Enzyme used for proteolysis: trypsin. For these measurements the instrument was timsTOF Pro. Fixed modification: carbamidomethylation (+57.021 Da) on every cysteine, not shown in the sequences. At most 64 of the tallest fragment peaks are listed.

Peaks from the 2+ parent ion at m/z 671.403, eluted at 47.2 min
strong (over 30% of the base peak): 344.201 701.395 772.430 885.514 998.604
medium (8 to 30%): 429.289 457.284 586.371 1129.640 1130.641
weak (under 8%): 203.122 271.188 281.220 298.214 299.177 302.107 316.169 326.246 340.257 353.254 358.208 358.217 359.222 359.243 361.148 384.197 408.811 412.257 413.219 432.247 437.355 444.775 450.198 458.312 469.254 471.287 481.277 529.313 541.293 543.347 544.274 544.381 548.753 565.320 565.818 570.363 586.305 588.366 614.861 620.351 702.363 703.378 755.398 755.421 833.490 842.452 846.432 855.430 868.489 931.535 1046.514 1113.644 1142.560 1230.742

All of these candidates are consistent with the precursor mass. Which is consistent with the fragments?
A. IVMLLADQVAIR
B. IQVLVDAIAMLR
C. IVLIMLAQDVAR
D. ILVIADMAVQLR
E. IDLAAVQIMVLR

A
b and y ions matched in the spectrum: 13 for A, 1 for B, 6 for C, 3 for D and 1 for E.

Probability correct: 99%
Fragment ions: 298.214 internal LLA, 344.201 b3, 358.217 internal MLL, 359.243 y3, 412.257 internal QVAI, 429.289 a4, 457.284 b4, 458.312 y4, 565.320 y10^2, 565.818 y10^2 isotope, 570.363 b5, 586.371 y5, 614.861 y11^2, 701.395 y6, 755.398 y7-17, 772.430 y7, 868.489 y8-17, 885.514 y8, 998.604 y9, 1129.640 y10, 1130.641 y10 isotope